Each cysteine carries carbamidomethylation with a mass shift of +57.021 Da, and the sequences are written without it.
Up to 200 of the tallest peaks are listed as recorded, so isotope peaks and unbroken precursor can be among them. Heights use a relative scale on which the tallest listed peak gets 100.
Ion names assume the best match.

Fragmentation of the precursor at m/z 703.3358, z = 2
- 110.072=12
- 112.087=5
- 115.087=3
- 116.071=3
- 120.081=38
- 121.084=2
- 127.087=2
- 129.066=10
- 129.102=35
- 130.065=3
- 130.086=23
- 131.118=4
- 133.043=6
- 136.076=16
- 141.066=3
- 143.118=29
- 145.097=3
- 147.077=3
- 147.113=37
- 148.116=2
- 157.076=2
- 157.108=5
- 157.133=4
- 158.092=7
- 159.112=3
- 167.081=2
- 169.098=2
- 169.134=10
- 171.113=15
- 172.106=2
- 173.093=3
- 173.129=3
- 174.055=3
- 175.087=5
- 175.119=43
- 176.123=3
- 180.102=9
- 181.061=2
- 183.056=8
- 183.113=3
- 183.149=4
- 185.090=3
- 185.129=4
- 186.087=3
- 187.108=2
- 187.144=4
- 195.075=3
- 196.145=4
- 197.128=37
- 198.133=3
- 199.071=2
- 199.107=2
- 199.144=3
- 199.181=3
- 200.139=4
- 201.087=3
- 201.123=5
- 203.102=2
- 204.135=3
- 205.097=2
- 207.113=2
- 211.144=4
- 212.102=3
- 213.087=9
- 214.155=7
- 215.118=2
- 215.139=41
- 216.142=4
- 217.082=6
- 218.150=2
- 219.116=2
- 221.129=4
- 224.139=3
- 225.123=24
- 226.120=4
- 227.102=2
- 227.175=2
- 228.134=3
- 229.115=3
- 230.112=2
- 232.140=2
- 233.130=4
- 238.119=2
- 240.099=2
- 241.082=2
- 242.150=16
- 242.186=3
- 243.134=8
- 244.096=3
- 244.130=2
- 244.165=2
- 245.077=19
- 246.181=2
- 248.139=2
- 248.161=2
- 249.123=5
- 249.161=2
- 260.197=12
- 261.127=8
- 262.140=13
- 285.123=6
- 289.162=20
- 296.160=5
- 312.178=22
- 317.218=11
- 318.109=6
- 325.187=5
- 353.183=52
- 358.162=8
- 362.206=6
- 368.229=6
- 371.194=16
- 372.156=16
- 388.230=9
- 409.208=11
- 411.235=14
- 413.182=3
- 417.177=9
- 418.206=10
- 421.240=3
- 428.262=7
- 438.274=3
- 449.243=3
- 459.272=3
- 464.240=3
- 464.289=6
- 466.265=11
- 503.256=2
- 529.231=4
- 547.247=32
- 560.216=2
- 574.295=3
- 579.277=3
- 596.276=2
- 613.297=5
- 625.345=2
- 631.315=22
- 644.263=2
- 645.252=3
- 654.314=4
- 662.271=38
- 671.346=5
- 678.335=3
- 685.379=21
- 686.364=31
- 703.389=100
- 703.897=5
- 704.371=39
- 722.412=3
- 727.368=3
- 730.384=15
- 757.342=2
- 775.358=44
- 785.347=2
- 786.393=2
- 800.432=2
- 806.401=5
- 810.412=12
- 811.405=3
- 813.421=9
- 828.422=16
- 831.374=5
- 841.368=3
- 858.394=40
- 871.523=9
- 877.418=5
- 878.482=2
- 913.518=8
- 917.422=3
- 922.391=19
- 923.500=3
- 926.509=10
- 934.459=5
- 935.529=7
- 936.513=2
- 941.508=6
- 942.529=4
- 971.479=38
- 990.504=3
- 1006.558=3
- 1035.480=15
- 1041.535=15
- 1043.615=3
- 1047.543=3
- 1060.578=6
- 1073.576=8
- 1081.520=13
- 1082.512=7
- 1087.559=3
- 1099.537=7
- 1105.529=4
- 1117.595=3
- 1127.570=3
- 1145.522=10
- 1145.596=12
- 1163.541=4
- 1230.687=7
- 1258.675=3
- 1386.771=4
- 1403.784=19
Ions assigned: immonium R-NH3 112.087 | y1-H2O 157.108 | y1-NH3 158.092 | y1 175.119 | y1 13C 176.123 | a2 215.139 | a2 13C 216.142 | b2-H2O 225.123 | b2 243.134 | y2 289.162 | b3-H2O 353.183 | int. IDE 358.162 | b3 371.194 | y3 418.206 | b4-H2O 466.265 | y4-H2O 529.231 | y4 547.247 | b5-H2O 613.297 | b5 631.315 | y5-H2O 644.263 | y5-NH3 645.252 | y5 662.271 | b6-NH3 727.368 | y6-H2O 757.342 | y6 775.358 | y7-CH4SO 858.394 | y7 922.391 | y8-CH4SO 971.479 | y8 1035.480 | y9-CH4SO 1099.537 | y9-H2O 1145.522 | y9 1163.541
Plausible peptides:
  ELQLM(+15.99)IDEENR [confident]
PTMs: oxidation on M5
Formula: C57H96N16O23S
Precursor mass error: +1.1 ppm
Explained intensity: 31%
Bond coverage: 9 of 10
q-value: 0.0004
Measured neutral mass: 1404.657 Da

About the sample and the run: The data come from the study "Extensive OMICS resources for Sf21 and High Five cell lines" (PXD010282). Species listed for the study: Spodoptera frugiperda and Trichoplusia ni. enzyme=trypsin. Where isotope peaks gave a fragment's charge, it was converted to its singly charged m/z.